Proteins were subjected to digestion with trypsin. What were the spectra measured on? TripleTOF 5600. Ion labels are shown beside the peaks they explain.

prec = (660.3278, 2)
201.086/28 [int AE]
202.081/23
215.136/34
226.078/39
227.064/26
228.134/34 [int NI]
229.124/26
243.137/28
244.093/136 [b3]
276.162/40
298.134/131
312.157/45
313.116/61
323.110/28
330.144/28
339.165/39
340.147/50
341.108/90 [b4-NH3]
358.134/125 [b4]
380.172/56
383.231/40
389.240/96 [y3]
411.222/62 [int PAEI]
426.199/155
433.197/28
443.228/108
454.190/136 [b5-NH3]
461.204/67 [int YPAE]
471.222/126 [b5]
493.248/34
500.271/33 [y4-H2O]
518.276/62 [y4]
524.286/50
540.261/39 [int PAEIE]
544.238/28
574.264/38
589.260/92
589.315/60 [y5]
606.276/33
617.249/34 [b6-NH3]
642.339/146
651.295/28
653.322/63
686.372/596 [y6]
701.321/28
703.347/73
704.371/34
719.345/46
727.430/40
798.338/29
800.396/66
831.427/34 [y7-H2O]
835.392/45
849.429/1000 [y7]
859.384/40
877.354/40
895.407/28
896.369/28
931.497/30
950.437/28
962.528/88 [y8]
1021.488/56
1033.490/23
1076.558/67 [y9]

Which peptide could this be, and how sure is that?
GGENIYPAEIEK (confidence 99%)

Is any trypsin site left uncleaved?
It has none.

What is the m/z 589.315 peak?
The identity of the m/z 589.315 peak is y5: the last 5 residues (AEIEK), charge 1+.

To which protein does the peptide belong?
Medium-chain acyl-CoA ligase ACSF2, mitochondrial (LOC110485294, A0A8K9UUN0), residues 525 to 536 (other genes whose proteins hold it: 12).